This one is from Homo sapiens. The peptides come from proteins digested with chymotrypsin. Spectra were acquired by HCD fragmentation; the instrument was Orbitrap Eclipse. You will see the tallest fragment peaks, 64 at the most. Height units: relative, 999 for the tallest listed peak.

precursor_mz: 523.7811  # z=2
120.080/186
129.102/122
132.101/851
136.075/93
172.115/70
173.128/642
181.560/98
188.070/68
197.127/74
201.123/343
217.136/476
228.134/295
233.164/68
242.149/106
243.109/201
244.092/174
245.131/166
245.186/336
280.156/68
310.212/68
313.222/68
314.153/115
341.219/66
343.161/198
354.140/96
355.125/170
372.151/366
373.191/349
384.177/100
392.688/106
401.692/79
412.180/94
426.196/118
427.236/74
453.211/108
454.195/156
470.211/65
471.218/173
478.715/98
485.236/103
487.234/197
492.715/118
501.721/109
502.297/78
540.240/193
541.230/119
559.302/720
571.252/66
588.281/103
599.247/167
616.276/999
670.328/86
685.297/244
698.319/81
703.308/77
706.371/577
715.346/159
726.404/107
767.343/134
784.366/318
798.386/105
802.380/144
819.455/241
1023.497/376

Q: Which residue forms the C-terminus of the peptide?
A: Leucine or isoleucine, written L/I.

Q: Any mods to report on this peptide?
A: None to report.

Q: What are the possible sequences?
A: MIQNEVSIL
Assignment confidence: 0.98

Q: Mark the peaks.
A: 132.10 = y1; 217.14 = a2; 245.13 = b2; 245.19 = y2; 343.16 = NEV internal; 354.14 = QNE-H2O internal; 372.15 = QNE internal; 373.19 = b3; 470.21 = b4-NH3; 471.22 = QNEV internal; 485.24 = IQNE internal; 487.23 = b4; 588.28 = a5; 599.25 = b5-NH3; 616.28 = b5; 698.32 = b6-NH3; 715.35 = b6; 784.37 = b7-H2O; 802.38 = b7